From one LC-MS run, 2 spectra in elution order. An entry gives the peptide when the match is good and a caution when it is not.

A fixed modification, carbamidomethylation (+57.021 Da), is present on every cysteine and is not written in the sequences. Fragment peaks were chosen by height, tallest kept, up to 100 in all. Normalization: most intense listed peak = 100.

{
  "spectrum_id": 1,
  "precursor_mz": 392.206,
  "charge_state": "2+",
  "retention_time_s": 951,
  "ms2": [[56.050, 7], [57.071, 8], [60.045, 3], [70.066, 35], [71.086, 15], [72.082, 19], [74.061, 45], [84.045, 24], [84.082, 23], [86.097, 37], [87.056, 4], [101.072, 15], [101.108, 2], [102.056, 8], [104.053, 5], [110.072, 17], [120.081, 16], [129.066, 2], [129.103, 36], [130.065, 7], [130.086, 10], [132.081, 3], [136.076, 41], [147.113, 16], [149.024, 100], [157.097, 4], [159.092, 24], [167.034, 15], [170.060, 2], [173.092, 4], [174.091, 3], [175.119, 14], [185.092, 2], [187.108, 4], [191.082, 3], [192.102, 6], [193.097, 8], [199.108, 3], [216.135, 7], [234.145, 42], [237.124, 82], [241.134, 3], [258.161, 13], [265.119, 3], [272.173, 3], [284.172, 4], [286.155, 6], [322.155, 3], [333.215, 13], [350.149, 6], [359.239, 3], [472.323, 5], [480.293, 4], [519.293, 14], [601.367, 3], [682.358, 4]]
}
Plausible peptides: no reliable match
Precursor neutral mass: 782.397 Da

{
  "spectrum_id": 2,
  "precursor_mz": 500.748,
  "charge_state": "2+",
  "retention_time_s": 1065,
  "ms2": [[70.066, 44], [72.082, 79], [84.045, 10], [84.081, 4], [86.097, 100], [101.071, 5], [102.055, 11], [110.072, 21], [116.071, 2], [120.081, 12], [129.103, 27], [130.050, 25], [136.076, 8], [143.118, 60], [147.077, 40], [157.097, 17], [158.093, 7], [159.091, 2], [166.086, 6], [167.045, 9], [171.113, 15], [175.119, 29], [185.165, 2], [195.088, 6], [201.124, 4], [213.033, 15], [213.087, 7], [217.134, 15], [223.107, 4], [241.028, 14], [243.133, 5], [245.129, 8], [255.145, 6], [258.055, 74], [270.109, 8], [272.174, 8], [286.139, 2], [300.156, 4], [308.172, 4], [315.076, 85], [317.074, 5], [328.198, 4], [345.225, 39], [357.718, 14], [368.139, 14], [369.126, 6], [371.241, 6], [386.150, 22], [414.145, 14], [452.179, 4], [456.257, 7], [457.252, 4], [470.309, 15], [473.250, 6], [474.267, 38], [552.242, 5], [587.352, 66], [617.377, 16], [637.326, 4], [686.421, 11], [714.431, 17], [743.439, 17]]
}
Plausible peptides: no reliable match
Precursor neutral mass: 999.481 Da
Several fragments fit a peptide of similar m/z: GDLPFVVPR, 2+, precursor 500.29. Ions: 175.12 = y(1)+, 272.17 = y(2)+, 286.14 = b(3)+, 371.24 = y(3)+, 470.31 = y(4)+, 617.38 = y(5)+, 714.43 = y(6)+

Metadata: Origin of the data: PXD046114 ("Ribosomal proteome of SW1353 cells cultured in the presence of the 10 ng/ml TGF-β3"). Origin (species): Homo sapiens. The study asks whether prolonged TGF-beta stimulation changes ribosome composition in a chondrocytic cell line. SW1353 cells were cultured for 3 days with or without 10 ng/ml TGF-beta, ribosomes were isolated from cytoplasmic fractions over a sucrose cushion, and their proteome was compared by label-free LC-MS/MS (3 control and 3 treated samples). Conditions of this sample: strain: SW1353; material: isolated ribosomes (cytoplasmic fraction); treatment: TGF-beta3; dose: 10 ng/ml; time: 3 days; medium: DMEM high glucose with 10% fetal calf serum; extract: sucrose cushion ribosome pellet. The digest was prepared with trypsin. The mass spectrometer was Q Exactive HF.